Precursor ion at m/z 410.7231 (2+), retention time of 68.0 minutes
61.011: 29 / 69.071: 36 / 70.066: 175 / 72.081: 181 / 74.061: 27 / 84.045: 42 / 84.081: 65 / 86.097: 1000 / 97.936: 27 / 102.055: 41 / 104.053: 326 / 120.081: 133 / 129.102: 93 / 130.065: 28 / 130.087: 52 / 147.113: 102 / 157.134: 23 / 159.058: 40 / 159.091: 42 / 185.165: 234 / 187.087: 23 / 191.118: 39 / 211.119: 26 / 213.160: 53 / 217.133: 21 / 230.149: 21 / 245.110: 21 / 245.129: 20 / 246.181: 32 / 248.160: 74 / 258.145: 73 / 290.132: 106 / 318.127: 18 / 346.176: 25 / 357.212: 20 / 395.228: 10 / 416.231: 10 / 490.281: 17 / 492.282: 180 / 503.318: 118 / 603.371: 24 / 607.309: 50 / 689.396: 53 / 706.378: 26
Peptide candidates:
- MWSGLVK 0.85
PTMs: none | Molecular formula: C38H61N9O9S | Precursor error: +0.4 ppm | Explained intensity: 61% | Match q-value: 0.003 | Protein: Alpha-N-acetylglucosaminidase (NEMVEDRAFT_v1g89359, A7RQ06) | Residues: 599-605 | Order taken from the database: S3-L5
Ions assigned: {"72.081": "V immonium", "84.081": "K-17 immonium", "86.097": "L/I immonium", "104.053": "M immonium", "129.102": "y1-18", "130.087": "y1-17", "147.113": "y1", "159.091": "W immonium", "246.181": "y2", "258.145": "int. SGL", "290.132": "a2", "318.127": "b2", "357.212": "int. SGLV", "503.318": "y5", "689.396": "y6"}
Likely also present: IVDPFTK, 2+, precursor 410.23. Ions: b2 213.160, y2 248.160, y3 395.228, y4 492.282, y5 607.309, y6 706.378

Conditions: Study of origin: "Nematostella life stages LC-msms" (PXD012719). Species: Nematostella vectensis. The proteins had been digested by trypsin. The spectra come from Q Exactive, and fragmentation was by HCD.